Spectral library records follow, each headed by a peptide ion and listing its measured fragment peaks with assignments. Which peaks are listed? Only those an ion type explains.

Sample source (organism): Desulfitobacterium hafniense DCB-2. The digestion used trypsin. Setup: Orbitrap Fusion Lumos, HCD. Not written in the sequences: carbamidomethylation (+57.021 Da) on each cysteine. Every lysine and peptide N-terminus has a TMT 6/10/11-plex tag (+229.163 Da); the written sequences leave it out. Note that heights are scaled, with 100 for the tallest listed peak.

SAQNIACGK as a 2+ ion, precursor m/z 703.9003
230.172 100 intact tag
289.209 12 a1
317.205 31 b1
360.247 17 a2
376.278 17 y1
388.242 27 b2
433.300 27 y2
488.306 15 a3
516.302 39 b3
593.332 37 y3
602.350 18 a4
630.345 69 b4
664.369 54 y4
695.387 13 precursor-NH3^2
715.434 25 a5
743.430 34 b5
777.454 17 y5
814.467 23 b6
891.497 20 y6
946.503 7 a7
974.499 9 b7
1002.531 6 y7-NH3
1019.556 9 y7
1090.594 12 y8
Confidence in the match: high